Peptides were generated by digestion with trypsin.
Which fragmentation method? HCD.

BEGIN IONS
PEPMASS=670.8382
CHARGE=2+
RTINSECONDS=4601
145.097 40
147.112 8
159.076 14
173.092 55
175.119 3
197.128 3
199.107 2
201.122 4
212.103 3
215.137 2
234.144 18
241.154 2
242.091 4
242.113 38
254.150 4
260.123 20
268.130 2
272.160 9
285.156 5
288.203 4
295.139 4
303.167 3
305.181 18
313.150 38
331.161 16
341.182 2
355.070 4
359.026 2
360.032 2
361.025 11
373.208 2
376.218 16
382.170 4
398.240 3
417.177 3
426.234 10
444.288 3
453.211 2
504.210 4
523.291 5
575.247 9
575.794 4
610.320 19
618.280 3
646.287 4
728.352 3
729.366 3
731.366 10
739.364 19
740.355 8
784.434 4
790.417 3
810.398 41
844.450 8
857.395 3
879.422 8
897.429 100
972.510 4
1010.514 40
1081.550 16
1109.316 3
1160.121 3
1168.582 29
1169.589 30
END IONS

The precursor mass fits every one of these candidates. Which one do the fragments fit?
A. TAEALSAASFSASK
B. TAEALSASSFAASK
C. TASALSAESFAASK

Choice C (TASALSAESFAASK). b and y ions matched: 5 for A, 9 for B and 15 for C.

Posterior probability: 99%
Marked peaks: {"147.112": "y1", "234.144": "y2", "305.181": "y3", "376.218": "y4", "523.291": "y5", "610.320": "y6", "739.364": "y7", "810.398": "y8", "897.429": "y9", "1010.514": "y10", "1081.550": "y11", "1168.582": "y12", "173.092": "b2", "260.123": "b3", "331.161": "b4", "879.422": "y9-H2O", "575.794": "y12-H2O++", "242.113": "b3-H2O", "313.150": "b4-H2O", "426.234": "b5-H2O", "145.097": "a2", "303.167": "a4", "159.076": "int(AS)", "201.122": "int(LS)", "254.150": "int(SAL-H2O)", "272.160": "int(SAL)", "1169.589": "y12 13C"}